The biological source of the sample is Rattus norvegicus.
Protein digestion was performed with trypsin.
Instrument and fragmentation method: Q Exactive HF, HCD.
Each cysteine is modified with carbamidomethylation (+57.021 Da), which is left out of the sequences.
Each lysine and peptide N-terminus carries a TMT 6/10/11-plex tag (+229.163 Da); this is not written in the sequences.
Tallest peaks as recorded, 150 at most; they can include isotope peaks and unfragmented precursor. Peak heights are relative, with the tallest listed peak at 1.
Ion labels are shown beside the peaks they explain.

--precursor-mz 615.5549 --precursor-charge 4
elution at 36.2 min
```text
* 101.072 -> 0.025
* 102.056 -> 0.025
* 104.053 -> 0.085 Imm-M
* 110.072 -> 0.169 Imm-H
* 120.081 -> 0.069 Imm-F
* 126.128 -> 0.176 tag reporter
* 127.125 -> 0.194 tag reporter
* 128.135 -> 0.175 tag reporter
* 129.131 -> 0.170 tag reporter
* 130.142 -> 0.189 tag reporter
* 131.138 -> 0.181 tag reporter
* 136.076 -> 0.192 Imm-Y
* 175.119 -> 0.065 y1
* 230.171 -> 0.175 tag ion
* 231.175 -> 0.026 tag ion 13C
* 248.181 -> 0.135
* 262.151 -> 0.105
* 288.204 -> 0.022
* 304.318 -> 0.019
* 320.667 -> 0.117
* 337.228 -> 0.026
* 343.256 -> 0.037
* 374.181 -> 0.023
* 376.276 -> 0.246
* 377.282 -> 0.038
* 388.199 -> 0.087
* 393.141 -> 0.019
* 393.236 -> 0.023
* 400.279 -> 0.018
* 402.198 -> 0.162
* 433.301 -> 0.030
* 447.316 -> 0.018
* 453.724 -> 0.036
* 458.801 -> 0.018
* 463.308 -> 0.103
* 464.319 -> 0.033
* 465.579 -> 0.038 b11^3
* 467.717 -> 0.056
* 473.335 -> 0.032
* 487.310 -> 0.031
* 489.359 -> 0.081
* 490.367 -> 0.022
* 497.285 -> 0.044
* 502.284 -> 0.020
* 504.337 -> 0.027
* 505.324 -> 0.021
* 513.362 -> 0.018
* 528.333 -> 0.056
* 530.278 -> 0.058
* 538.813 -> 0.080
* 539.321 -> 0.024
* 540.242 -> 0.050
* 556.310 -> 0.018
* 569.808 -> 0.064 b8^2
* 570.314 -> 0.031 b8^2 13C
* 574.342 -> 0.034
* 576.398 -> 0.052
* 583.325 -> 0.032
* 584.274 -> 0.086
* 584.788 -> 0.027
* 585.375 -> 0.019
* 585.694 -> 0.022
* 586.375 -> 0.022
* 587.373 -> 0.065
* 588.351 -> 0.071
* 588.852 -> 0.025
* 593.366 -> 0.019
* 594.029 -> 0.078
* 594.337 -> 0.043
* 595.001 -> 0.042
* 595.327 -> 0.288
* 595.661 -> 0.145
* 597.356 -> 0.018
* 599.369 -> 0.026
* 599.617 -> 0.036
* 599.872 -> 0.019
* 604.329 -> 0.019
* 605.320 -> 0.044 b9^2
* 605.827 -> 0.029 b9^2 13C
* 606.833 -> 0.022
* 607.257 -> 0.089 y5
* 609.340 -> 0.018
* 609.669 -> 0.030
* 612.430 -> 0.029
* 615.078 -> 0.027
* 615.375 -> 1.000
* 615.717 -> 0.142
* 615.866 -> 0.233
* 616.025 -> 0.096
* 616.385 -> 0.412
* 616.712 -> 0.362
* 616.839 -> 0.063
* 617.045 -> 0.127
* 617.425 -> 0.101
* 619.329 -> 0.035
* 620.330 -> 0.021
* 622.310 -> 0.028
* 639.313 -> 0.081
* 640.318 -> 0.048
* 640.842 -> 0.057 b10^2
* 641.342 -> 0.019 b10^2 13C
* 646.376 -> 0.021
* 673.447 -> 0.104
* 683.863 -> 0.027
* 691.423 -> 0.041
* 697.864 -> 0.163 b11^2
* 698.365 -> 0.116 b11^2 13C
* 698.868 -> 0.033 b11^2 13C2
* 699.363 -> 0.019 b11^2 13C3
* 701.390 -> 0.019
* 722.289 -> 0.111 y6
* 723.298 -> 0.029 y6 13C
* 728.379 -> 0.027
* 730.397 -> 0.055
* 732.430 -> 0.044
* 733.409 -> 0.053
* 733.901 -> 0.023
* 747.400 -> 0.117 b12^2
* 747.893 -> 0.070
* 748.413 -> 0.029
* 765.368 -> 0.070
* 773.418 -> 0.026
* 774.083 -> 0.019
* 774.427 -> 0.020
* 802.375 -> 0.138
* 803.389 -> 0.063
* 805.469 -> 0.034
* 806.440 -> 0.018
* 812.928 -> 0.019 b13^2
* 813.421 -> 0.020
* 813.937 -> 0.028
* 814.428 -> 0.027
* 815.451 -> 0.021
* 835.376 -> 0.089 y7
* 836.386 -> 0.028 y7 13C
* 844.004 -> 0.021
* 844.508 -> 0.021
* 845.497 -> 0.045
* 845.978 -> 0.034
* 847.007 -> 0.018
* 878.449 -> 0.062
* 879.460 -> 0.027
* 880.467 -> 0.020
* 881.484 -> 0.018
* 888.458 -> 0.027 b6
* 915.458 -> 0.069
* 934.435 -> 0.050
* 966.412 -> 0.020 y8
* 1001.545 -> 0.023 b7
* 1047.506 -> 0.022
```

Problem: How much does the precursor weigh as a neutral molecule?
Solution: 2458.190 Da [(m/z − 1.00728) × 4].

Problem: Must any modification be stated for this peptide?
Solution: No modification to report.

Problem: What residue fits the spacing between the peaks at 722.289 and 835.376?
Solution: Peak-to-peak difference 113.087; matches leucine or isoleucine (L/I), residue mass 113.084.

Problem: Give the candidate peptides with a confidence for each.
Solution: GFPYGHLHAANVMLDGNTCR
Reliability: 99%

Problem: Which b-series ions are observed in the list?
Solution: b6, b7, b8, b9, b10, b11, b12 and b13.